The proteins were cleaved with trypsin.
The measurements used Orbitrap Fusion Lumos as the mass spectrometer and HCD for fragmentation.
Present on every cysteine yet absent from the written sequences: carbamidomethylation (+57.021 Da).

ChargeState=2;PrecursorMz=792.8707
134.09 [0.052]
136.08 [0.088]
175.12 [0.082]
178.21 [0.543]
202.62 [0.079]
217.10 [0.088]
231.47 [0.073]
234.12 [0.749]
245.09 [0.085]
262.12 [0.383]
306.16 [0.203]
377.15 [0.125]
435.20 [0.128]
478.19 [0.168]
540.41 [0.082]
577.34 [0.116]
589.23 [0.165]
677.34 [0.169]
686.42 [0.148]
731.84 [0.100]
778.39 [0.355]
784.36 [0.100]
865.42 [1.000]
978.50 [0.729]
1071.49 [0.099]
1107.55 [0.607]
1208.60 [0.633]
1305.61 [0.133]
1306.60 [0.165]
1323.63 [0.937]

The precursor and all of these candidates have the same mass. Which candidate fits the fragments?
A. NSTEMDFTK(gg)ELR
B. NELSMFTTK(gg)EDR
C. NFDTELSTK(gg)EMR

Option C. Ion matches (b and y): 1 for A, 1 for B and 13 for C.

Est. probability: 99%
Peak identities:
y1 +R 175.12
y2 +M 306.16
y3 +E 435.20
y4 +K(gg) 677.34
y5 +T 778.39
y6 +S 865.42
y7 +L 978.50
y8 +E 1107.55
y9 +T 1208.60
y10 +D 1323.63
b2 +NF 262.12
b3 +D 377.15
b4 +T 478.19
y10-H2O 1305.61
y10-NH3 1306.60
b2-NH3 245.09
b5-H2O 589.23
a2 234.12
p-NH3++ 784.36